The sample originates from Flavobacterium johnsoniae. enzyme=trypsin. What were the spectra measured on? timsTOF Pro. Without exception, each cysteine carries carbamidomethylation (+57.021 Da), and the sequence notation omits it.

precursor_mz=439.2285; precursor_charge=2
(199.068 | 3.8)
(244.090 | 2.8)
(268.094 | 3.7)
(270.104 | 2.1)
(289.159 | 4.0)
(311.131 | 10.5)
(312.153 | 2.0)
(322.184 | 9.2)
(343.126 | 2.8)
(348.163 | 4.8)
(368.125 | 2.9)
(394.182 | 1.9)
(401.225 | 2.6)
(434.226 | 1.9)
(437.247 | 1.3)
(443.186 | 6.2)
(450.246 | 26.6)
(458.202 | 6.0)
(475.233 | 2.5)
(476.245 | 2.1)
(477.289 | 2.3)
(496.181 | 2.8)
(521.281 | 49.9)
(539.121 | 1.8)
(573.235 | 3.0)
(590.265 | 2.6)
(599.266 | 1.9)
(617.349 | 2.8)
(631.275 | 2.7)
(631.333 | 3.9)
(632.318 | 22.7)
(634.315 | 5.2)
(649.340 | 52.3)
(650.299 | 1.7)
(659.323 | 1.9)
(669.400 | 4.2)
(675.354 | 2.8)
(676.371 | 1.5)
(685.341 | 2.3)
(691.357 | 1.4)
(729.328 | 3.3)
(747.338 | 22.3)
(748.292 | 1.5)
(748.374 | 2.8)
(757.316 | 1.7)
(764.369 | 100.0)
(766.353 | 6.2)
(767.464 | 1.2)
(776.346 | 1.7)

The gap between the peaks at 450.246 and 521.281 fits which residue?
Here the gap is 71.035, a match for alanine (A) with its residue mass of 71.037.

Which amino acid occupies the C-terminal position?
R = arginine.

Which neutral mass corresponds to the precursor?
Result 876.442 Da; calc: (m/z − 1.00728) × 2.

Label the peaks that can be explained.
ion	m/z
y2	322.184
y3	450.246
y4	521.281
y5	649.340
y6	764.369
y5-NH3	632.318
y6-NH3	747.338
internal-DQ	244.090
internal-DQAQ	443.186

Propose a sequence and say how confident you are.
LDQAQFR
ID confidence: firm, 99%

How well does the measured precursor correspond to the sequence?
Compared with the calculated m/z (439.2300), the error amounts to -3.3 ppm.

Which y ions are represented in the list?
y2, y3, y4, y5 and y6.

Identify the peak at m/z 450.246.
m/z 450.246 represents y3, namely the last 3 residues (QFR), charge 1+.

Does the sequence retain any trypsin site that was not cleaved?
No missed sites.